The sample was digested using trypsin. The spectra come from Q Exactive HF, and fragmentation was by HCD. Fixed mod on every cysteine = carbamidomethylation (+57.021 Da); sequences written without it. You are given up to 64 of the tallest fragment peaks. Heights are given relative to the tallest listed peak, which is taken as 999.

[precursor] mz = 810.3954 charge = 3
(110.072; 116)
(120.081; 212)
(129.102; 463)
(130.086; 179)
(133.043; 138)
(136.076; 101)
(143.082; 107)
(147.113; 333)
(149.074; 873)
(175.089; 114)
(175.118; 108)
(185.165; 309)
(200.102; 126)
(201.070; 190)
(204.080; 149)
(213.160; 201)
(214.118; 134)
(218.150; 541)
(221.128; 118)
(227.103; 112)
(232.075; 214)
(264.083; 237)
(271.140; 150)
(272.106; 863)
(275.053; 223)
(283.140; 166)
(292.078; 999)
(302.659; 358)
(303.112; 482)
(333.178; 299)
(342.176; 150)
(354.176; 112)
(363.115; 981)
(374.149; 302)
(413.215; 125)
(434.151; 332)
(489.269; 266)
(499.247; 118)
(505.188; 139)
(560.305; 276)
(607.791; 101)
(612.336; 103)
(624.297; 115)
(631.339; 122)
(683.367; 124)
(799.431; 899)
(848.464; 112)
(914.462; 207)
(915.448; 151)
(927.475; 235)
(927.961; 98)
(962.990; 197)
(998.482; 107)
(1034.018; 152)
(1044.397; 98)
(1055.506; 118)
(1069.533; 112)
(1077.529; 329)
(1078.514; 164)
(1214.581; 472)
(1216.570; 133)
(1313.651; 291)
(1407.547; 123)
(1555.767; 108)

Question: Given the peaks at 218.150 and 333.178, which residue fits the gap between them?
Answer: Gap of 115.028 observed, consistent with residue mass 115.027 for aspartate (D).

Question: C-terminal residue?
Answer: Lysine (K)

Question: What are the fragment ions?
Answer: 147.113 y1 +K, 218.150 y2 +A, 333.178 y3 +D, 489.269 y5 +GV, 560.305 y6 +A, 631.339 y7 +A, 799.431 y9 +PA, 914.462 y10 +D, 1077.529 y11 +Y, 1214.581 y12 +H, 607.791 y12++, 1313.651 y13 +V, 1555.767 y15 +EI, 927.475 y19++, 962.990 y20++ +A, 1034.018 y22++ +AA, 1069.533 y23++ +A, 292.078 b2 +MC, 363.115 b3 +A, 434.151 b4 +A, 505.188 b5 +A, 129.102 y1-H2O, 130.086 y1-NH3, 264.083 a2, 143.082 int(AA), 185.165 int(IV-CO), 200.102 int(AAG), 204.080 int(CA-CO), 213.160 int(IV), 214.118 int(AAA), 232.075 int(CA), 271.140 int(AAAG), 303.112 int(CAA), 374.149 int(CAAA), 110.072 imm H, 133.043 imm C(cam), 136.076 imm Y

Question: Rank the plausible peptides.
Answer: MCAAAAGAAVEIVHYDPAAAGVDAK [99%]

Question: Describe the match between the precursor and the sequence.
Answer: We calculate m/z 810.3911, so the error is +5.3 ppm.

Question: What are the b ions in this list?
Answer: b2, b3, b4 and b5.

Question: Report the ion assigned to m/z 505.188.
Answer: Peak m/z 505.188 -> b5: the first 5 residues (MCAAA), charge 1+.

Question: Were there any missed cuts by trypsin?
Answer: Missed cleavages: none.